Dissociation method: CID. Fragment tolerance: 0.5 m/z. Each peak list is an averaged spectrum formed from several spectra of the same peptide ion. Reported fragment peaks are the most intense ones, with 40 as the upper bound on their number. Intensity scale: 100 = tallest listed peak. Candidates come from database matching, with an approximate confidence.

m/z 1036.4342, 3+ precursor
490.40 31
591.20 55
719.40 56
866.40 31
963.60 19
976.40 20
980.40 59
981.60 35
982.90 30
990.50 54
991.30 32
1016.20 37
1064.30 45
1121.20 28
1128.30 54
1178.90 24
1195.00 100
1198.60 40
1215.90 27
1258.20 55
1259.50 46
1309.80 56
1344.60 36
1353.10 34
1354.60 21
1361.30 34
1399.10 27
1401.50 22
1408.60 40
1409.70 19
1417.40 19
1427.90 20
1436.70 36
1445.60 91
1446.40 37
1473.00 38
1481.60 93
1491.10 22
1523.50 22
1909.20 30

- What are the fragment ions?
  y5 = 490.40; y6 +T = 591.20; y8 +GA = 719.40; y10 +NM(+15.99) = 980.40; y12 +FA = 1198.60; y19^2+ = 990.50; y22^2+ +DDF = 1178.90; y26^2+ = 1361.30; y27^2+ +I = 1417.40; b10 = 1128.30; b12 +SE = 1344.60; b21^2+ = 1195.00; b24^2+ +GAT = 1309.80; b25^2+ +S = 1353.10; b27^2+ +NA = 1445.60; b27-H2O^2+ = 1436.70; y9 or b8 = 866.40; b9-H2O or y10-NH3 = 963.60; y20^2+ or b19^2+ = 1064.30; y21^2+ or b20^2+ = 1121.20; b26-H2O^2+ or b26-NH3^2+ = 1401.50; y10 iso1 = 981.60

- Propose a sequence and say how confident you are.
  {"IC(+57.02)ISGGYDDFSEEGSYEFANM(+15.99)GATSNAAK": 0.99}

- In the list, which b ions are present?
  b10, b12, b21, b24, b25 and b27.

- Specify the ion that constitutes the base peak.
  The peak at m/z 1195.00 is assigned to b21^2+, which represents the first 21 residues (ICISGGYDDFSEEGSYEFANM), charge 2+.

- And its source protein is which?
  Fatty acid synthase subunit alpha (fas2, Q10289), residues 1283 to 1311.

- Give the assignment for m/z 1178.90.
  The identity of the m/z 1178.90 peak is y22^2+: the last 22 residues (DDFSEEGSYEFANMGATSNAAK), charge 2+.